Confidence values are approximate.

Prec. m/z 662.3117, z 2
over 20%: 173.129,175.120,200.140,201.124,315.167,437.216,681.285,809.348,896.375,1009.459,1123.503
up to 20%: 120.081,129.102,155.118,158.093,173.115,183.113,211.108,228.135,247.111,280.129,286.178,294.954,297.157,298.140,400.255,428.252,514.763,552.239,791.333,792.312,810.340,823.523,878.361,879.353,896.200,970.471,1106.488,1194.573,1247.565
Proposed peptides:
1) SLNLSQEDFDR (prob. 99%)
Modifications: none | Calculated monoisotopic mass: 1322.6103 Da | Mass error: -1.1 ppm | Explained intensity: 89% | Protein's organism: Homo sapiens | Measured neutral mass: 1322.609 Da | Residues whose order the peaks leave open: S1-L2, F9-D10
Annotation:
896.38  y7
173.13  a2
175.12  y1
437.22  y3
315.17  b3
1123.50  y9
200.14  internal LN-28
201.12  b2
809.35  y6
1009.46  y8
681.29  y5
552.24  y4
228.14  internal LN
792.31  y6-17
183.11  b2-18
1106.49  y9-17
298.14  b3-17
791.33  y6-18
297.16  b3-18
879.35  y7-17
878.36  y7-18
400.26  a4
428.25  b4
158.09  y1-17
120.08  immonium F

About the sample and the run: The analysed material came from Homo sapiens. The spectra were recorded with HCD fragmentation.